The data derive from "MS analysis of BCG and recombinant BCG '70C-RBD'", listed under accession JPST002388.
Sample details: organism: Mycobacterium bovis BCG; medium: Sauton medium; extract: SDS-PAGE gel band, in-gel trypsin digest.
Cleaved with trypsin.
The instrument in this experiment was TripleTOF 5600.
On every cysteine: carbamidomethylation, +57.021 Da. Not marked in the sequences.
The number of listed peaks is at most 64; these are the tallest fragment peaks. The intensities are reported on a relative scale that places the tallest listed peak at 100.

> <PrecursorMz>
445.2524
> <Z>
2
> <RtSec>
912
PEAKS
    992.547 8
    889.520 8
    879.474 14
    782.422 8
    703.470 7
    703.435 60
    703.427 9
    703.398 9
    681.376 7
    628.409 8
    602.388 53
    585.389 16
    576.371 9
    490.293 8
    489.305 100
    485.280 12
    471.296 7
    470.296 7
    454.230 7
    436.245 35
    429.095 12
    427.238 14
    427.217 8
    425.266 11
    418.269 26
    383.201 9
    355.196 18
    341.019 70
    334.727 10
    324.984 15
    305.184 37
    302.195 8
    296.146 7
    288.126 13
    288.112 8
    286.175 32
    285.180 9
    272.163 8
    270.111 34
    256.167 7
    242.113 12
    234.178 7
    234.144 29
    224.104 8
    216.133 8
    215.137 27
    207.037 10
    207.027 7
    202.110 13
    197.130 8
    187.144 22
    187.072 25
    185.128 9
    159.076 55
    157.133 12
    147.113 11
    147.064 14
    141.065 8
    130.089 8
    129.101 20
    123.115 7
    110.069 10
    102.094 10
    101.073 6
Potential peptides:
1. DATLAIASK (prob. 0.99)
Theoretical neutral mass: 888.4916 Da
Explained intensity: 52%
Neutral mass: 888.490 Da
Stretches of unproven order: D1-A2
Explained peaks: 489.305 [y5] | 703.435 [y7] | 159.076 [a2] | 602.388 [y6] | 305.184 [y3] | 436.245 [prec-H2O^2+] | 270.111 [b3-H2O] | 286.175 [ATL internal] | 234.144 [y2] | 418.269 [y4] | 187.072 [b2] | 129.101 [y1-H2O] | 157.133 [LA-CO internal] | 147.113 [y1] | 185.128 [LA internal] | 216.133 [y2-H2O] | 272.163 [IAS internal] | 256.167 [AIA internal] | 454.230 [b5-H2O] | 471.296 [y5-H2O]